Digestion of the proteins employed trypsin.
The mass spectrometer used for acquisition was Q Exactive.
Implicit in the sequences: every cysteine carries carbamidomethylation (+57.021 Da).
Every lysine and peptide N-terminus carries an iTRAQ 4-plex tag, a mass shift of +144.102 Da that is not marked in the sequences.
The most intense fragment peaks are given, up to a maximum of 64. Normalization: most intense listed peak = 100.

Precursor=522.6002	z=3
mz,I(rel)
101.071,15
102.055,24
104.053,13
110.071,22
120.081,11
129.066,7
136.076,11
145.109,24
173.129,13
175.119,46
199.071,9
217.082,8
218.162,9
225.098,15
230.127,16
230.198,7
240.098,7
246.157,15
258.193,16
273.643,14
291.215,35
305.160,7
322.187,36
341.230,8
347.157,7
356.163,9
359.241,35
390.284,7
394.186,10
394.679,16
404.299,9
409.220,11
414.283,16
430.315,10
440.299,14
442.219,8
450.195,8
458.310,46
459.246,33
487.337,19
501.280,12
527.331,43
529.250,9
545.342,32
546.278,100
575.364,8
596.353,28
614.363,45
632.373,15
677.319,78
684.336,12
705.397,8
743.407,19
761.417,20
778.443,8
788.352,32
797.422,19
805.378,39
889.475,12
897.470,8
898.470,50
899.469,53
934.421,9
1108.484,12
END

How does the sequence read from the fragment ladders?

The precursor's neutral mass is 1564.779 Da, given m/z 522.6002 and charge 3+.

Stepping through the y ions from the C-terminus, beginning from water plus a proton (19.018):
y1 175.119: +156.101 = R
y2 322.187: +147.068 = F
y3 459.246: +137.059 = H
y4 546.278: +87.032 = S
y5 677.319: +131.041 = M
y6 805.378: +128.059 = Q
y7 934.421: +129.043 = E
y9 1108.484: +174.063 = possibly S + S
Between the last y ion and the whole peptide (MH+): 457.30 = residues not identified by this step

Reading the b ions from the N-terminus, with a proton (1.007) as the start:
b1 258.193: +257.186 = L/I with the terminal +144.10
b2 359.241: +101.048 = T
b3 458.310: +99.069 = V
b4 545.342: +87.032 = S
b5 632.373: +87.031 = S
b6 761.417: +129.044 = E
b7 889.475: +128.058 = Q

The sequence assigned to this spectrum is ITVSSEQMSHFR, and its computed mass is 1564.779 Da. Note that the steps do not separate L from I.

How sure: 0.99
Annotated peaks: 175.119 = y1, 322.187 = y2, 459.246 = y3, 230.127 = y3^2, 546.278 = y4, 273.643 = y4^2, 677.319 = y5, 805.378 = y6, 934.421 = y7, 1108.484 = y9, 258.193 = b1, 359.241 = b2, 458.310 = b3, 545.342 = b4, 632.373 = b5, 761.417 = b6, 889.475 = b7, 305.160 = y2-NH3, 442.219 = y3-NH3, 529.250 = y4-NH3, 788.352 = y6-NH3, 394.186 = y6-H2O^2, 394.679 = y6-NH3^2, 341.230 = b2-H2O, 440.299 = b3-H2O, 527.331 = b4-H2O, 614.363 = b5-H2O, 743.407 = b6-H2O, 230.198 = a1, 430.315 = a3, 199.071 = int(SE-H2O), 217.082 = int(SE), 225.098 = int(SH), 101.071 = immonium Q, 102.055 = immonium E, 104.053 = immonium M, 110.071 = immonium H, 120.081 = immonium F, 145.109 = whole tag